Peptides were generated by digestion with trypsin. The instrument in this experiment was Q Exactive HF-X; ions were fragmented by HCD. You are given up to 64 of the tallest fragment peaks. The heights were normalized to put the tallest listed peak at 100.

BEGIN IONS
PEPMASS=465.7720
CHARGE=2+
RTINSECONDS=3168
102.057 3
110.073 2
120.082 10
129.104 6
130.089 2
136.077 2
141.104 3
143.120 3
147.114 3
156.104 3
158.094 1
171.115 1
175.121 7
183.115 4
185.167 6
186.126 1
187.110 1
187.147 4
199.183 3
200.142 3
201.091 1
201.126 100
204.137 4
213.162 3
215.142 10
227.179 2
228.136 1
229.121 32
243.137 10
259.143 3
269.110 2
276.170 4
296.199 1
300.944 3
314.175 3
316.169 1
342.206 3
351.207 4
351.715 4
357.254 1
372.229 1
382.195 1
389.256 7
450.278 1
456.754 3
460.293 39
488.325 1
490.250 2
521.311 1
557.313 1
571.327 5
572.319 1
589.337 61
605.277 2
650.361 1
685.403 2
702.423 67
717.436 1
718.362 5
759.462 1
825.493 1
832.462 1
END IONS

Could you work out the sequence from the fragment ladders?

Since the precursor at m/z 465.7720 has charge 2+, its neutral mass is 929.529 Da.

We read the y series from the C-terminus, starting from water plus a proton (19.018):
y1 175.121: +156.103 = R
y2 276.170: +101.049 = T
y3 389.256: +113.086 = L/I
y4 460.293: +71.037 = A
y5 589.337: +129.044 = E
y6 702.423: +113.086 = L/I
What remains between the final y ion and the whole peptide (MH+)? 228.11 = a gap that may be D + L/I, or E + V (this step gives no order)

b series, reading in from the N-terminus, initial value a proton (1.007):
b2 229.121: +228.114 = a gap that may be D + L/I, or E + V (this step gives no order)
b3 342.206: +113.085 = L/I

Partial sequence: [gap 228.114]LEALTR. L stands for leucine or isoleucine, which have the same mass.

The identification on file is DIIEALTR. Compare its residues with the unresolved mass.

Gap 228.114 -> DI (228.111)
Its calculated mass is 929.518 Da, and the precursor gives 929.529.

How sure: 99%
Peak assignments:
y_1 175.12
y_2 276.17
y_3 389.26
y_4 460.29
y_5 589.34
y_6 702.42
y_6^2 351.72
b_2 229.12
b_3 342.21
y_1-NH3 158.09
y_2-NH3 259.14
y_3-NH3 372.23
y_5-H2O 571.33
a_2 201.13
int(LT-CO) 187.15
int(II-CO) 199.18
int(EA) 201.09
int(LT) 215.14
int(II) 227.18
int(IE) 243.14
int(IEA) 314.18
imm(E) 102.06